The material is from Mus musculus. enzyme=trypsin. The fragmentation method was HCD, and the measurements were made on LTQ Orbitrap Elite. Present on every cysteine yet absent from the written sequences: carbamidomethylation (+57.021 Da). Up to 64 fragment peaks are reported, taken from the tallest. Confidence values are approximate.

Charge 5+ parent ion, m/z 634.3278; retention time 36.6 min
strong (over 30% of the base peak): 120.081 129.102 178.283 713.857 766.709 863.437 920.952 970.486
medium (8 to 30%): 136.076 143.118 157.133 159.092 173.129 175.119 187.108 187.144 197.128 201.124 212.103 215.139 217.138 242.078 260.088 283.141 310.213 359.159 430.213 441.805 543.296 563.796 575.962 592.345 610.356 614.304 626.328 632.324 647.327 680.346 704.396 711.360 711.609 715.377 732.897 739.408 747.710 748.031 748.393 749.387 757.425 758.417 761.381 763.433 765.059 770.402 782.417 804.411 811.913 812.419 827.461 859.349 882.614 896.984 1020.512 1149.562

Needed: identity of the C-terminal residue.
Arginine (R)

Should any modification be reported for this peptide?
No, nothing to report.

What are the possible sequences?
ITIPNAFLGSDVVDWLYHHVEGFPERR
Assignment confidence: near certain
Lower-ranked matches: none

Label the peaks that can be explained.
{"y(1)": 175.119, "y(5)": 704.396, "y(9)(2+)": 563.796, "y(10)(2+)": 632.324, "y(11)(2+)": 713.857, "y(12)(2+)": 770.402, "y(13)(2+)": 863.437, "y(13)(3+)": 575.962, "y(14)(2+)": 920.952, "y(14)(3+)": 614.304, "y(15)(2+)": 970.486, "y(15)(3+)": 647.327, "y(16)(3+)": 680.346, "y(18)(3+)": 747.710, "y(19)(2+)": 1149.562, "y(19)(3+)": 766.709, "y(20)(3+)": 804.411, "b(2)": 215.139, "b(6)": 610.356, "b(7)": 757.425, "y(12)-H2O(2+)": 761.381, "b(2)-H2O": 197.128, "b(3)-H2O": 310.213, "b(6)-H2O": 592.345, "b(7)-H2O": 739.408, "a(2)": 187.144, "internal PN": 212.103, "internal GSD-H2O": 242.078, "internal GSD": 260.088, "internal PNA": 283.141, "internal GSDV": 359.159, "internal PNAF": 430.213, "internal PNAFL": 543.296, "F immonium": 120.081, "Y immonium": 136.076, "W immonium": 159.092}

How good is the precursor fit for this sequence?
Expected m/z 634.3270; deviation +1.2 ppm.

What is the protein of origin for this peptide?
Segment polarity protein dishevelled homolog DVL-2 (Dvl2, Q60838), residues 447 to 473.

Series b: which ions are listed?
b2, b6 and b7.